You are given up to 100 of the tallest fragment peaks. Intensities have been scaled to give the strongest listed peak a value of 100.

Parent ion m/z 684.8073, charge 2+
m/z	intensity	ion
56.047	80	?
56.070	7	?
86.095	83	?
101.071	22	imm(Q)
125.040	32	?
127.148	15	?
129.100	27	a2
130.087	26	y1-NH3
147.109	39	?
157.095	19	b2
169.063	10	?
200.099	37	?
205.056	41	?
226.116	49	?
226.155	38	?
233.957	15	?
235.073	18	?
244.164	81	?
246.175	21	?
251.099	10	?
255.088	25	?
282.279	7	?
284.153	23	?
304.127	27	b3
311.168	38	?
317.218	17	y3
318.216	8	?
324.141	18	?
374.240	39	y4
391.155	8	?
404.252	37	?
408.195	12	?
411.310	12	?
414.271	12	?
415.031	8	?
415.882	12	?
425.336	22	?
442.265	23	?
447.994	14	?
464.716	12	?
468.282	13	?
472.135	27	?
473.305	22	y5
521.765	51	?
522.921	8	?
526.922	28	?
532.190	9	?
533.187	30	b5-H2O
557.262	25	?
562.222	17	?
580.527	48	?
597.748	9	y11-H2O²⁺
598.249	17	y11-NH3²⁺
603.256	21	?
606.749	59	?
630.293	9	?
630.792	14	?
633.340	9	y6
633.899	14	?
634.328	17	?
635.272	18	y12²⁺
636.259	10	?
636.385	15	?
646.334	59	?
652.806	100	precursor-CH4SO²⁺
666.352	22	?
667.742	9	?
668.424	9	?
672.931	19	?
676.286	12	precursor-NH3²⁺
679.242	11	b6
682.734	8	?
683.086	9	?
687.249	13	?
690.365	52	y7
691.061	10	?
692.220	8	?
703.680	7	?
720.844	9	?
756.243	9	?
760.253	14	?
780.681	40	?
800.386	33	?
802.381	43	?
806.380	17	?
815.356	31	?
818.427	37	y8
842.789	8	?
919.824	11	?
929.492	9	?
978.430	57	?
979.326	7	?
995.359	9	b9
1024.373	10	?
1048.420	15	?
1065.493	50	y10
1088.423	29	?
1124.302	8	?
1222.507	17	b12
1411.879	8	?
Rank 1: VGM(ox)SC(cam)QGC(cam)VGAVK
Estimated probability: 99%
Theoretical neutral mass: 1367.5996 Da
Error: +0.3 ppm
Neutral mass: 1367.600 Da
Residues whose order the peaks leave open: S4-C5, A11-V12

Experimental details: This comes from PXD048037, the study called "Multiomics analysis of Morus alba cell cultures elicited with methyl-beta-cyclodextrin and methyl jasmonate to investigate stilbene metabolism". The sample analysed here came from Morus alba. Sample details: material: suspension culture cells; extract: total protein, phenol extraction, tryptic digest. Digest: trypsin. Precursors were fragmented using CID; instrument: 6550 iFunnel Q-TOF LC/MS.